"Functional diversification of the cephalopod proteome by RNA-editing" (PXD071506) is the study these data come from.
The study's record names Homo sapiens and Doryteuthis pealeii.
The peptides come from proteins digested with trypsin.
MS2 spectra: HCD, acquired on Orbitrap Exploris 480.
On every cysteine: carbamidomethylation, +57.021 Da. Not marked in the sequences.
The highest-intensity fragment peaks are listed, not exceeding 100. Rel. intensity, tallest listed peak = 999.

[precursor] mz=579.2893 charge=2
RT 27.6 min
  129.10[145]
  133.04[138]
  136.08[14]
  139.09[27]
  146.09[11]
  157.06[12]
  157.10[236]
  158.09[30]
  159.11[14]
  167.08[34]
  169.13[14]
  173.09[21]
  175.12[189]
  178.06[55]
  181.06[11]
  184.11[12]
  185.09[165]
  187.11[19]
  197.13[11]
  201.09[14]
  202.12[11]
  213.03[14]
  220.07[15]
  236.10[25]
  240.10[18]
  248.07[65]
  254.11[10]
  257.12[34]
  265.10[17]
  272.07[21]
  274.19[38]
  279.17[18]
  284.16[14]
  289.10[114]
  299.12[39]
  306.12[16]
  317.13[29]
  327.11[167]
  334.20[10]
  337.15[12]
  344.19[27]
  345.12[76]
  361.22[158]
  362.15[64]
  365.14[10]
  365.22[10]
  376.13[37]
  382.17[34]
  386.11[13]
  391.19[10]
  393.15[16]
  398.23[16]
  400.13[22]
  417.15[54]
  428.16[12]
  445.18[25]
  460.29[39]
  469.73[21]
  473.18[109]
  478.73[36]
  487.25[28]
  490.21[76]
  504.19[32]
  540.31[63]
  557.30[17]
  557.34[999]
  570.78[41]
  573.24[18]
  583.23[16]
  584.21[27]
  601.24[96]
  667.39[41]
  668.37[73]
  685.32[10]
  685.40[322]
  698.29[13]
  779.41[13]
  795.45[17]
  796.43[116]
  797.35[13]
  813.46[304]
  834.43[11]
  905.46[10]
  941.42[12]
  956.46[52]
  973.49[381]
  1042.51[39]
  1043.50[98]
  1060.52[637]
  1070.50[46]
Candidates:
  PSCQQPVSVR: 0.99
PTMs: only the fixed ones
Chemical formula: C47H80N16O16S
Theoretical neutral mass: 1156.5659 Da
Protein match: Sec1-like protein (O62547)
Residues: 511-520
Explained peaks:
133.04: imm C(cam)
157.10: a2+
158.09: y1-NH3+
159.11: internal VS-CO
167.08: b2-H2O+
169.13: internal PV-CO
175.12: y1+
185.09: b2+
187.11: internal VS
197.13: internal PV
220.07: internal SC-CO
248.07: internal SC
257.12: internal QQ
274.19: y2+
279.17: y5++
284.16: internal PVS
289.10: internal CQ
317.13: a3+
327.11: b3-H2O+
334.20: y6-H2O++
344.19: y3-NH3+
345.12: b3+
361.22: y3+
376.13: internal SCQ
398.23: y7-H2O++
417.15: internal CQQ
445.18: a4+
460.29: y4+
473.18: b4+
478.73: y8-NH3++
487.25: y8++
504.19: internal SCQQ
540.31: y5-NH3+
557.34: y5+
570.78: precursor-NH3++
573.24: a5+
583.23: b5-H2O+
584.21: b5-NH3+
601.24: b5+
667.39: y6-H2O+
668.37: y6-NH3+
685.40: y6+
698.29: b6+
795.45: y7-H2O+
796.43: y7-NH3+
797.35: b7+
813.46: y7+
956.46: y8-NH3+
973.49: y8+
1042.51: y9-H2O+
1043.50: y9-NH3+
1060.52: y9+